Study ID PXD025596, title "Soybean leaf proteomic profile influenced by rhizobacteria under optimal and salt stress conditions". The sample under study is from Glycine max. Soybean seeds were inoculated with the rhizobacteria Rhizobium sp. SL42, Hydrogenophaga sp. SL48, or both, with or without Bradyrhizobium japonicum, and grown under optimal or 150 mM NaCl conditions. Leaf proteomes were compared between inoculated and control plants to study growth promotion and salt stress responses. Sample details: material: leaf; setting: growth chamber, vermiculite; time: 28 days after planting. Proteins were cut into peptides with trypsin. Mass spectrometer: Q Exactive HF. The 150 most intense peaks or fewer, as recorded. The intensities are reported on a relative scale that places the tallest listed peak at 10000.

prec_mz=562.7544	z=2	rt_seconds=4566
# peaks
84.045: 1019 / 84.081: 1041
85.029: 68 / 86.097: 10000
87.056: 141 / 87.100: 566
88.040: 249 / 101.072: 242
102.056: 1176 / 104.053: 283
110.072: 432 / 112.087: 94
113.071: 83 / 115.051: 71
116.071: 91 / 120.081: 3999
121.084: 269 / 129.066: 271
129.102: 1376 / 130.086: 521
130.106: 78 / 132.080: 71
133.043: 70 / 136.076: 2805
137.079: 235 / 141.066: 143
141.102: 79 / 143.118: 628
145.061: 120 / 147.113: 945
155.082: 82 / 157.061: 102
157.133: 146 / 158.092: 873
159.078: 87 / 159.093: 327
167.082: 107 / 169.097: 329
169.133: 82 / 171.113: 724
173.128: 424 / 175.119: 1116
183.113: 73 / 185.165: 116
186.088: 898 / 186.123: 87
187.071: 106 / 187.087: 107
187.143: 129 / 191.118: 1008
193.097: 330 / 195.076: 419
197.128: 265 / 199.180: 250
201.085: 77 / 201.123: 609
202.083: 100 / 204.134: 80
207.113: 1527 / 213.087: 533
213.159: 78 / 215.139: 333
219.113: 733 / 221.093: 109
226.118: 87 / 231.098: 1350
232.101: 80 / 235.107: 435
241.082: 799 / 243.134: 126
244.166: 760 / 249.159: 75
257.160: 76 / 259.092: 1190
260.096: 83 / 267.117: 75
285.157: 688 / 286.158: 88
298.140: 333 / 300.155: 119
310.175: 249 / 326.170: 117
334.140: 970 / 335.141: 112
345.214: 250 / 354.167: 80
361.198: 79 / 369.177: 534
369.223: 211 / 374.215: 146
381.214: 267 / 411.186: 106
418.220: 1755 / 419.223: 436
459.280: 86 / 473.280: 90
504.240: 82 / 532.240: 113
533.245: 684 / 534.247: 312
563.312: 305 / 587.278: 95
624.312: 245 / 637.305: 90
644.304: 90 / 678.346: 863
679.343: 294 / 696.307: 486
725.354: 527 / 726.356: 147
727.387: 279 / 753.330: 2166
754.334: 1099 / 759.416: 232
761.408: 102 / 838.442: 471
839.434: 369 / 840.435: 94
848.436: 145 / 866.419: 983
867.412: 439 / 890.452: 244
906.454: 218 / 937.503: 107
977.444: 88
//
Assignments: y1 +R = 175.12, y2 +W = 361.20, y3 +G = 418.22, y4 +D = 533.25, y5 +Y = 696.31, y6 +G = 753.33, y7 +I = 866.42, b2 +EE = 259.09, y1-NH3 = 158.09, y8-H2O = 977.44, b2-H2O = 241.08, b3-H2O = 354.17, b4-H2O = 411.19, a1 = 102.06, a2 = 231.10, int(IG-CO) = 143.12, int(IG) = 171.11, int(GY-CO) = 193.10, int(EI-CO) = 215.14, int(GY) = 221.09, int(EI) = 243.13, int(EIG) = 300.16, immonium E-H2O = 84.05, immonium L/I = 86.10, immonium D = 88.04, immonium R-NH3 = 112.09, immonium Y = 136.08, immonium W = 159.09, immonium L/I M+1 = 87.10, immonium Y M+1 = 137.08, a2 M+1 = 232.10, b2 M+1 = 260.10, y3 M+1 = 419.22, y4 M+1 = 534.25, y6 M+1 = 754.33
Putative peptide: EEIGYDGWR 99%
Mods: none | Calculated mass: 1123.4934 Da | Share of listed intensity explained: 52% | Backbone bonds with an ion: 7 of 8 | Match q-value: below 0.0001 | Protein: alpha-amylase (LOC100788193, A0A0R0IUQ7) | Residues: 691-699 | Neutral mass: 1123.494 Da | Residues the ladder does not order: none